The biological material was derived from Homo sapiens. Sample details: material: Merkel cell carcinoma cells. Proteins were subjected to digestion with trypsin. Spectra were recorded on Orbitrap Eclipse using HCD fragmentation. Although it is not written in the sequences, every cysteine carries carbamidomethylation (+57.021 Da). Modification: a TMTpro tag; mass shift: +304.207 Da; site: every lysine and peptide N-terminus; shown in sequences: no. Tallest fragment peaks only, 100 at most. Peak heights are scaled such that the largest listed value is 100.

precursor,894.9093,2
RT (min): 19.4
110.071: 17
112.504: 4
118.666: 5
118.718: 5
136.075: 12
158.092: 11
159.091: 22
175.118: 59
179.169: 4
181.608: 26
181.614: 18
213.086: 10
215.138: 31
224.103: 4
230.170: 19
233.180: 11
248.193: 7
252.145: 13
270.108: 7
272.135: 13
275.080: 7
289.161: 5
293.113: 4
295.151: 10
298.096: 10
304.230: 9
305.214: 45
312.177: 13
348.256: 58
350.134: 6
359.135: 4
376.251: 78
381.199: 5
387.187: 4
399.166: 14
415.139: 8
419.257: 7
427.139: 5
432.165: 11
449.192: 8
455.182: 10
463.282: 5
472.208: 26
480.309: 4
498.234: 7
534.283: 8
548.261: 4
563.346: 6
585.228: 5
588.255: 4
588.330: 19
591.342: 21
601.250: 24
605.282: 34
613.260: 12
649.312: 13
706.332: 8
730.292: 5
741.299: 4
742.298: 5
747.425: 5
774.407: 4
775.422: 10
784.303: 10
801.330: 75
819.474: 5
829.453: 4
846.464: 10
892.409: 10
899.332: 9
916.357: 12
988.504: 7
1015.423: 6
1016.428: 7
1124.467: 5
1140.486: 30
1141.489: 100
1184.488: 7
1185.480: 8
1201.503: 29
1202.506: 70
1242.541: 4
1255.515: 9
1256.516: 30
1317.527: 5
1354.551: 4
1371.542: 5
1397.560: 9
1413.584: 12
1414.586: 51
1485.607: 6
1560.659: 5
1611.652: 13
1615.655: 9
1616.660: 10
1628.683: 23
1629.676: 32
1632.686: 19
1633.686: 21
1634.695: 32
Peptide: APDWVDAEECHR
Confidence in the match: 90%
Error: -10.1 ppm
Matched intensity: 39%
Bond coverage: 10 of 11
Protein match: Hepatocyte growth factor-regulated tyrosine kinase substrate (HGS, O14964)
Position in protein: 157-168
Species: Homo sapiens
Precursor neutral mass: 1787.804 Da
Stretches of unproven order: P2-D3
Fragment annotation: 376.251 b1, 801.330 y6, 175.118 y1, 348.256 a1, 305.214 whole tag, 1201.503 y9, 472.208 y3, 601.250 y4, 159.091 Imm-W, 588.330 b3, 110.071 Imm-H, 399.166 int(PDW), 312.177 y2, 1413.584 y11, 916.357 y7, 613.260 int(PDWVD), 158.092 y1-NH3, 295.151 y2-NH3, 455.182 y3-NH3, 784.303 y6-NH3, 899.332 y7-NH3, 498.234 int(PDWV), 988.504 b6, 1016.428 y8 isotope, 1015.423 y8, 427.139 int(ECH), 730.292 y5, 774.407 b4